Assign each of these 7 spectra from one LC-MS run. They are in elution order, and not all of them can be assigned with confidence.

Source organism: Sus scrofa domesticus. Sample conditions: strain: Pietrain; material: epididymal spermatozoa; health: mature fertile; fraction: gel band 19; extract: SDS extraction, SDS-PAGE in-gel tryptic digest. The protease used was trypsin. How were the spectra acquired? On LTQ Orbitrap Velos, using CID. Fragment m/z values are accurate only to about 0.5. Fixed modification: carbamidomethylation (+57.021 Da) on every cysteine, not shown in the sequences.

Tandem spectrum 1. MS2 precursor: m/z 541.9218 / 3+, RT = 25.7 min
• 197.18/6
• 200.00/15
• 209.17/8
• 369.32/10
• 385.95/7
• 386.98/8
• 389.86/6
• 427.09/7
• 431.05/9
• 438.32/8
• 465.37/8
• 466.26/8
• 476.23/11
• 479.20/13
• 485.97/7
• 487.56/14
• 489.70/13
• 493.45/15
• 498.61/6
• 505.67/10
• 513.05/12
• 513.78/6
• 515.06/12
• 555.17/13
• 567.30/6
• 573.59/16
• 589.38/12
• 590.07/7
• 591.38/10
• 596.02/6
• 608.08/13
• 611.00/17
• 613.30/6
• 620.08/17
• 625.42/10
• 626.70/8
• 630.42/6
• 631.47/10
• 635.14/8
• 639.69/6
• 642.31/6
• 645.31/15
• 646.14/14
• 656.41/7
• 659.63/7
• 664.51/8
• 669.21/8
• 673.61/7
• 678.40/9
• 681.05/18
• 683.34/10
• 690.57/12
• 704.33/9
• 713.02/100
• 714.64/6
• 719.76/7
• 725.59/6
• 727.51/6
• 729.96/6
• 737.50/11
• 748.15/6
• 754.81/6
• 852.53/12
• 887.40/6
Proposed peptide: AKWEAWN[+0.9840]GNKGM[+15.9949]SK
Assignment confidence: outside chance, 30%
Annotated peaks:
• 197.18/6 ?
• 200.00/15 b2
• 209.17/8 ?
• 369.32/10 y7(2+)
• 385.95/7 ?
• 386.98/8 b6(2+)
• 389.86/6 ?
• 427.09/7 ?
• 431.05/9 ?
• 438.32/8 y4
• 465.37/8 ?
• 466.26/8 ?
• 476.23/11 ?
• 479.20/13 ?
• 485.97/7 ?
• 487.56/14 ?
• 489.70/13 ?
• 493.45/15 b13(3+)
• 498.61/6 ?
• 505.67/10 ?
• 513.05/12 ?
• 513.78/6 ?
• 515.06/12 b4
• 555.17/13 y10(2+)
• 567.30/6 ?
• 573.59/16 ?
• 589.38/12 ?
• 590.07/7 ?
• 591.38/10 ?
• 596.02/6 ?
• 608.08/13 ?
• 611.00/17 ?
• 613.30/6 ?
• 620.08/17 y11(2+)
• 625.42/10 ?
• 626.70/8 ?
• 630.42/6 ?
• 631.47/10 ?
• 635.14/8 ?
• 639.69/6 ?
• 642.31/6 ?
• 645.31/15 ?
• 646.14/14 ?
• 656.41/7 ?
• 659.63/7 ?
• 664.51/8 ?
• 669.21/8 ?
• 673.61/7 ?
• 678.40/9 ?
• 681.05/18 ?
• 683.34/10 ?
• 690.57/12 ?
• 704.33/9 ?
• 713.02/100 y12(2+)
• 714.64/6 ?
• 719.76/7 ?
• 725.59/6 ?
• 727.51/6 ?
• 729.96/6 ?
• 737.50/11 y7
• 748.15/6 ?
• 754.81/6 ?
• 852.53/12 y8
• 887.40/6 b7

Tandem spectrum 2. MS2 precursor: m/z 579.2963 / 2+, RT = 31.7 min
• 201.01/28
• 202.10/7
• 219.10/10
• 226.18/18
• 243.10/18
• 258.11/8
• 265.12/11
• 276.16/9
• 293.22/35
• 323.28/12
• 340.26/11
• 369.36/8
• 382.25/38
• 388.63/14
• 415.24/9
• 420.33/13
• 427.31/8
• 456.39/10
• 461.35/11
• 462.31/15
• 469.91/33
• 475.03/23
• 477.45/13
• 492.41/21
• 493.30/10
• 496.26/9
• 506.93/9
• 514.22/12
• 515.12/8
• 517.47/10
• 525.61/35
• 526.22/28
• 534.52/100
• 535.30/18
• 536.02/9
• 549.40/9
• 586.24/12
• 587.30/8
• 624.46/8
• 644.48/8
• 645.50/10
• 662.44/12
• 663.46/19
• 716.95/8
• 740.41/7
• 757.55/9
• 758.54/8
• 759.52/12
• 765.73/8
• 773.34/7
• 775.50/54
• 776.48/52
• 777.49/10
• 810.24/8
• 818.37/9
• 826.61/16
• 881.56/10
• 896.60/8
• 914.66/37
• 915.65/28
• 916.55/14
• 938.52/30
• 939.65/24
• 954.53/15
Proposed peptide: KNPPPQ[+0.9840]IYEA
Assignment confidence: uncertain, 40%
Alternative assignments: KN[+0.9840]PPPQIYEA, outside chance, 30%
The peaks do not settle the modification site.
Annotated peaks (top candidate):
• 201.01/28 ?
• 202.10/7 ?
• 219.10/10 y2
• 226.18/18 b2-17
• 243.10/18 b2
• 258.11/8 ?
• 265.12/11 ?
• 276.16/9 ?
• 293.22/35 ?
• 323.28/12 b3-17
• 340.26/11 b3
• 369.36/8 ?
• 382.25/38 y3
• 388.63/14 ?
• 415.24/9 ?
• 420.33/13 b4-17
• 427.31/8 ?
• 456.39/10 ?
• 461.35/11 ?
• 462.31/15 ?
• 469.91/33 ?
• 475.03/23 ?
• 477.45/13 ?
• 492.41/21 ?
• 493.30/10 ?
• 496.26/9 ?
• 506.93/9 ?
• 514.22/12 ?
• 515.12/8 ?
• 517.47/10 b5-17
• 525.61/35 ?
• 526.22/28 ?
• 534.52/100 b5
• 535.30/18 ?
• 536.02/9 ?
• 549.40/9 ?
• 586.24/12 ?
• 587.30/8 ?
• 624.46/8 y5
• 644.48/8 ?
• 645.50/10 b6-18
• 662.44/12 ?
• 663.46/19 b6
• 716.95/8 ?
• 740.41/7 ?
• 757.55/9 ?
• 758.54/8 ?
• 759.52/12 b7-17
• 765.73/8 ?
• 773.34/7 ?
• 775.50/54 ?
• 776.48/52 ?
• 777.49/10 ?
• 810.24/8 ?
• 818.37/9 y7
• 826.61/16 ?
• 881.56/10 ?
• 896.60/8 ?
• 914.66/37 ?
• 915.65/28 ?
• 916.55/14 ?
• 938.52/30 ?
• 939.65/24 ?
• 954.53/15 ?

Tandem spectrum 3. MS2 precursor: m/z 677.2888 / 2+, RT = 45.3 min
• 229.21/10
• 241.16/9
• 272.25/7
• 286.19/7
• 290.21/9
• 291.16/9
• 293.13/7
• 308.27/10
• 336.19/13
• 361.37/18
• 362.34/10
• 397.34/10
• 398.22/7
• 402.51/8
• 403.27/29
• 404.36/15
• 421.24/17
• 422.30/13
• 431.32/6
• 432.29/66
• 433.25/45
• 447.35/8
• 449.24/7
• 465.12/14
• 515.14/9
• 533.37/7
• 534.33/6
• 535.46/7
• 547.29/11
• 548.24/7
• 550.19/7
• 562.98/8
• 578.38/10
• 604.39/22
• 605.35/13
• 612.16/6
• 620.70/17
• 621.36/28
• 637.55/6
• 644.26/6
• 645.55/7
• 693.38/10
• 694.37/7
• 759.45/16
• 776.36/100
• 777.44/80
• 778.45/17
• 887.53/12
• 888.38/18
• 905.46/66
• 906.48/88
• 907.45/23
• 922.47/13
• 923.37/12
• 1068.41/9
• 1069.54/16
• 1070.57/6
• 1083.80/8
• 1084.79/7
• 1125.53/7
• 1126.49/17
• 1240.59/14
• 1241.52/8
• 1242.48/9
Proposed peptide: LN[+0.9840]GYEDGGDAWR
Assignment confidence: secure, 98%
Bond coverage: 10 of 11
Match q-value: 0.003
Annotated peaks:
• 229.21/10 b2
• 241.16/9 ?
• 272.25/7 ?
• 286.19/7 b3
• 290.21/9 ?
• 291.16/9 ?
• 293.13/7 ?
• 308.27/10 ?
• 336.19/13 ?
• 361.37/18 y2
• 362.34/10 ?
• 397.34/10 ?
• 398.22/7 ?
• 402.51/8 ?
• 403.27/29 ?
• 404.36/15 ?
• 421.24/17 a4
• 422.30/13 ?
• 431.32/6 b4-18
• 432.29/66 y3
• 433.25/45 ?
• 447.35/8 ?
• 449.24/7 b4
• 465.12/14 ?
• 515.14/9 ?
• 533.37/7 ?
• 534.33/6 ?
• 535.46/7 ?
• 547.29/11 y4
• 548.24/7 ?
• 550.19/7 a5
• 562.98/8 ?
• 578.38/10 b5
• 604.39/22 y5
• 605.35/13 ?
• 612.16/6 ?
• 620.70/17 ?
• 621.36/28 ?
• 637.55/6 ?
• 644.26/6 ?
• 645.55/7 ?
• 693.38/10 b6
• 694.37/7 ?
• 759.45/16 ?
• 776.36/100 y7
• 777.44/80 ?
• 778.45/17 ?
• 887.53/12 ?
• 888.38/18 ?
• 905.46/66 y8
• 906.48/88 ?
• 907.45/23 ?
• 922.47/13 b9
• 923.37/12 ?
• 1068.41/9 y9
• 1069.54/16 ?
• 1070.57/6 ?
• 1083.80/8 ?
• 1084.79/7 ?
• 1125.53/7 y10
• 1126.49/17 ?
• 1240.59/14 y11
• 1241.52/8 y11 iso1
• 1242.48/9 ?

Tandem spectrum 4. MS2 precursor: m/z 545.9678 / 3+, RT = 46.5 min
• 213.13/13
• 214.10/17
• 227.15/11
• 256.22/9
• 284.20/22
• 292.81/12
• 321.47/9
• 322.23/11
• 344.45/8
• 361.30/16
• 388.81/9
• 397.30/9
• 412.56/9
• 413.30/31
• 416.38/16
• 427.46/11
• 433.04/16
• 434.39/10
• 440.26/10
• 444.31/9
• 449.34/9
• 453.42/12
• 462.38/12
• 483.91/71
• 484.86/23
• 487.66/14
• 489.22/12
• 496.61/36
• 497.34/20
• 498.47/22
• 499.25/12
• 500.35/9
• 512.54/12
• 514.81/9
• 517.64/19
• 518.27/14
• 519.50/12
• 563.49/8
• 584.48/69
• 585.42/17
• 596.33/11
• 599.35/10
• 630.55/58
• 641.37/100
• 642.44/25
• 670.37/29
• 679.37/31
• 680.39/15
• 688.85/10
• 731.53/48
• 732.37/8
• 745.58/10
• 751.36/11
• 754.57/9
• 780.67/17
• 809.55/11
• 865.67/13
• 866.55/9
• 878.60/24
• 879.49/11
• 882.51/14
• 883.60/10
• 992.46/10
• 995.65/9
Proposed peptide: FTGHGVAPDIGPIINK
Assignment confidence: secure, 99%
Bond coverage: 5 of 15
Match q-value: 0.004
Annotated peaks:
• 213.13/13 ?
• 214.10/17 ?
• 227.15/11 ?
• 256.22/9 ?
• 284.20/22 ?
• 292.81/12 y5(2+)
• 321.47/9 y6(2+)
• 322.23/11 ?
• 344.45/8 ?
• 361.30/16 ?
• 388.81/9 ?
• 397.30/9 ?
• 412.56/9 ?
• 413.30/31 ?
• 416.38/16 ?
• 427.46/11 ?
• 433.04/16 ?
• 434.39/10 ?
• 440.26/10 ?
• 444.31/9 ?
• 449.34/9 ?
• 453.42/12 ?
• 462.38/12 ?
• 483.91/71 y9(2+)
• 484.86/23 ?
• 487.66/14 ?
• 489.22/12 ?
• 496.61/36 ?
• 497.34/20 ?
• 498.47/22 b10(2+)
• 499.25/12 ?
• 500.35/9 ?
• 512.54/12 ?
• 514.81/9 ?
• 517.64/19 ?
• 518.27/14 ?
• 519.50/12 ?
• 563.49/8 ?
• 584.48/69 y5
• 585.42/17 y5 iso1
• 596.33/11 ?
• 599.35/10 b6
• 630.55/58 ?
• 641.37/100 y6
• 642.44/25 y6 iso1
• 670.37/29 b7
• 679.37/31 b14-18(2+)
• 680.39/15 ?
• 688.85/10 ?
• 731.53/48 ?
• 732.37/8 ?
• 745.58/10 ?
• 751.36/11 ?
• 754.57/9 y7
• 780.67/17 ?
• 809.55/11 ?
• 865.67/13 ?
• 866.55/9 ?
• 878.60/24 ?
• 879.49/11 ?
• 882.51/14 b9
• 883.60/10 b9 iso1
• 992.46/10 ?
• 995.65/9 b10

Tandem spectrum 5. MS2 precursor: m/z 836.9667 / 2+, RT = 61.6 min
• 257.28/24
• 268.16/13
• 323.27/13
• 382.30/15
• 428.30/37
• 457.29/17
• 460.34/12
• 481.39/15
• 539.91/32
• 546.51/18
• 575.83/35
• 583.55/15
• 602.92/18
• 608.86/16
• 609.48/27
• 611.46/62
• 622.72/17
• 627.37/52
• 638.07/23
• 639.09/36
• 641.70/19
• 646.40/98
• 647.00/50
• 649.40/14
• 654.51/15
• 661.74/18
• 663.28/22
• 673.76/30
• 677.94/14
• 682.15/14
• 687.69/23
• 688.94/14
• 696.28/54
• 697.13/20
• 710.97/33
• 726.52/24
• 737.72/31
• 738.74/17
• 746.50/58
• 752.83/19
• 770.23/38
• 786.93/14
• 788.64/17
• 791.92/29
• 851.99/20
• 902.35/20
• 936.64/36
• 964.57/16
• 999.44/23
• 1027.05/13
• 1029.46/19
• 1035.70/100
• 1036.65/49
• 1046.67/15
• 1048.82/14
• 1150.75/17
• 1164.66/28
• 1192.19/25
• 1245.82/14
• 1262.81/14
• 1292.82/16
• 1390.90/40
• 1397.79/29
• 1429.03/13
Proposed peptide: NLAEKAPVLVNAAVTY
Assignment confidence: secure, 99%
Bond coverage: 7 of 15
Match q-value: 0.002
Annotated peaks:
• 257.28/24 ?
• 268.16/13 ?
• 323.27/13 ?
• 382.30/15 y3
• 428.30/37 b4
• 457.29/17 ?
• 460.34/12 ?
• 481.39/15 ?
• 539.91/32 ?
• 546.51/18 ?
• 575.83/35 ?
• 583.55/15 ?
• 602.92/18 ?
• 608.86/16 ?
• 609.48/27 b6-18
• 611.46/62 ?
• 622.72/17 ?
• 627.37/52 b6
• 638.07/23 ?
• 639.09/36 ?
• 641.70/19 ?
• 646.40/98 b13(2+)
• 647.00/50 ?
• 649.40/14 ?
• 654.51/15 ?
• 661.74/18 ?
• 663.28/22 ?
• 673.76/30 ?
• 677.94/14 ?
• 682.15/14 ?
• 687.69/23 ?
• 688.94/14 ?
• 696.28/54 b14(2+)
• 697.13/20 ?
• 710.97/33 ?
• 726.52/24 ?
• 737.72/31 ?
• 738.74/17 ?
• 746.50/58 b15(2+)
• 752.83/19 ?
• 770.23/38 ?
• 786.93/14 ?
• 788.64/17 ?
• 791.92/29 ?
• 851.99/20 ?
• 902.35/20 ?
• 936.64/36 b9
• 964.57/16 ?
• 999.44/23 ?
• 1027.05/13 ?
• 1029.46/19 ?
• 1035.70/100 b10
• 1036.65/49 b10 iso1
• 1046.67/15 y10
• 1048.82/14 ?
• 1150.75/17 ?
• 1164.66/28 ?
• 1192.19/25 ?
• 1245.82/14 y12
• 1262.81/14 ?
• 1292.82/16 ?
• 1390.90/40 b14
• 1397.79/29 ?
• 1429.03/13 ?

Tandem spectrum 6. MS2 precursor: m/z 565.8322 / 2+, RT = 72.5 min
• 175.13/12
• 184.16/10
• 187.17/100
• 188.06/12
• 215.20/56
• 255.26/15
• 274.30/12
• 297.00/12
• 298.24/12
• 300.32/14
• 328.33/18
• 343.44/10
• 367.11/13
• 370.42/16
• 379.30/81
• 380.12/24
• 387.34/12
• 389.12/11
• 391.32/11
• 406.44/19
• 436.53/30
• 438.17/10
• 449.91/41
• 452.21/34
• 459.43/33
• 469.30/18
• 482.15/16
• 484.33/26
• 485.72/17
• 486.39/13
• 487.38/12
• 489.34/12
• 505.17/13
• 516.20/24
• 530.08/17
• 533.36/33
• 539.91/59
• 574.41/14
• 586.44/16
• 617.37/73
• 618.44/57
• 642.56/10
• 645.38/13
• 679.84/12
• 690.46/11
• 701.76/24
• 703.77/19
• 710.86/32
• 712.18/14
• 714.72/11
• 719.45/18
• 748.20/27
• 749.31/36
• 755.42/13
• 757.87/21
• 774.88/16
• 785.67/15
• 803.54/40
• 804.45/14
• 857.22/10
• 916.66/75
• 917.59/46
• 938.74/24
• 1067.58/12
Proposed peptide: TLLWTELVR
Assignment confidence: secure, 99%
Bond coverage: 6 of 8
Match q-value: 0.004
Annotated peaks:
• 175.13/12 y1
• 184.16/10 ?
• 187.17/100 a2
• 188.06/12 ?
• 215.20/56 b2
• 255.26/15 ?
• 274.30/12 y2
• 297.00/12 ?
• 298.24/12 ?
• 300.32/14 a3
• 328.33/18 b3
• 343.44/10 ?
• 367.11/13 ?
• 370.42/16 ?
• 379.30/81 ?
• 380.12/24 ?
• 387.34/12 y3
• 389.12/11 ?
• 391.32/11 ?
• 406.44/19 ?
• 436.53/30 ?
• 438.17/10 ?
• 449.91/41 ?
• 452.21/34 ?
• 459.43/33 ?
• 469.30/18 ?
• 482.15/16 ?
• 484.33/26 ?
• 485.72/17 ?
• 486.39/13 a4
• 487.38/12 ?
• 489.34/12 ?
• 505.17/13 ?
• 516.20/24 ?
• 530.08/17 ?
• 533.36/33 ?
• 539.91/59 ?
• 574.41/14 ?
• 586.44/16 ?
• 617.37/73 y5
• 618.44/57 ?
• 642.56/10 ?
• 645.38/13 ?
• 679.84/12 ?
• 690.46/11 ?
• 701.76/24 ?
• 703.77/19 ?
• 710.86/32 ?
• 712.18/14 ?
• 714.72/11 ?
• 719.45/18 ?
• 748.20/27 ?
• 749.31/36 ?
• 755.42/13 ?
• 757.87/21 ?
• 774.88/16 ?
• 785.67/15 ?
• 803.54/40 y6
• 804.45/14 y6 iso1
• 857.22/10 ?
• 916.66/75 y7
• 917.59/46 y7 iso1
• 938.74/24 ?
• 1067.58/12 ?

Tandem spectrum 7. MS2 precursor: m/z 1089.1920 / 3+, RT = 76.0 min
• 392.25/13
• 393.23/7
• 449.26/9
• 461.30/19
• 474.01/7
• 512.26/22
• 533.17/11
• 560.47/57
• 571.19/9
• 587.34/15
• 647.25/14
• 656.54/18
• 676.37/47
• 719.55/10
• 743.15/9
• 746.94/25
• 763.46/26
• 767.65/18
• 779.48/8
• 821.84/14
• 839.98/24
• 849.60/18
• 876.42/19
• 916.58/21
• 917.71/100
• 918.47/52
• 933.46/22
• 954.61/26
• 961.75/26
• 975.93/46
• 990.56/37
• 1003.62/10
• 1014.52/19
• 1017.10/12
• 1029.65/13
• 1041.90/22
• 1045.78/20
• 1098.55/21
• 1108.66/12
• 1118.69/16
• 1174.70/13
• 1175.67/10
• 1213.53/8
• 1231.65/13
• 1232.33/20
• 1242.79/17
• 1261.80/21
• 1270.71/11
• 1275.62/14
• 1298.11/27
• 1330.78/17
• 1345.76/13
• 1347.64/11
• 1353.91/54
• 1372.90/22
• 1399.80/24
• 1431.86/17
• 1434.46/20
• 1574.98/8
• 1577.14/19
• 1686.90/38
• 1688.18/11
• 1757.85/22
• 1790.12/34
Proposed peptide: LDN[+0.9840]QGKFNAWTAQSNSASEWLQIDLGSQR
Assignment confidence: outside chance, 30%
Alternative assignments: LDNQGKFN[+0.9840]AWTAQSNSASEWLQIDLGSQR, outside chance, 25%; LDNQ[+0.9840]GKFNAWTAQSNSASEWLQIDLGSQR, outside chance, 15%
The peaks do not settle the modification site.
Annotated peaks (top candidate):
• 392.25/13 ?
• 393.23/7 ?
• 449.26/9 ?
• 461.30/19 ?
• 474.01/7 ?
• 512.26/22 b5-17
• 533.17/11 ?
• 560.47/57 y5
• 571.19/9 ?
• 587.34/15 ?
• 647.25/14 ?
• 656.54/18 ?
• 676.37/47 ?
• 719.55/10 ?
• 743.15/9 ?
• 746.94/25 ?
• 763.46/26 ?
• 767.65/18 ?
• 779.48/8 ?
• 821.84/14 ?
• 839.98/24 ?
• 849.60/18 ?
• 876.42/19 ?
• 916.58/21 y8
• 917.71/100 b17(2+)
• 918.47/52 ?
• 933.46/22 ?
• 954.61/26 ?
• 961.75/26 b18(2+)
• 975.93/46 ?
• 990.56/37 ?
• 1003.62/10 ?
• 1014.52/19 ?
• 1017.10/12 b19-18(2+)
• 1029.65/13 y9
• 1041.90/22 ?
• 1045.78/20 ?
• 1098.55/21 ?
• 1108.66/12 ?
• 1118.69/16 ?
• 1174.70/13 y21(2+)
• 1175.67/10 ?
• 1213.53/8 ?
• 1231.65/13 y22(2+)
• 1232.33/20 ?
• 1242.79/17 ?
• 1261.80/21 ?
• 1270.71/11 ?
• 1275.62/14 ?
• 1298.11/27 ?
• 1330.78/17 ?
• 1345.76/13 ?
• 1347.64/11 b12
• 1353.91/54 b24(2+)
• 1372.90/22 ?
• 1399.80/24 ?
• 1431.86/17 y12
• 1434.46/20 ?
• 1574.98/8 ?
• 1577.14/19 y28(2+)
• 1686.90/38 y15-17
• 1688.18/11 ?
• 1757.85/22 ?
• 1790.12/34 ?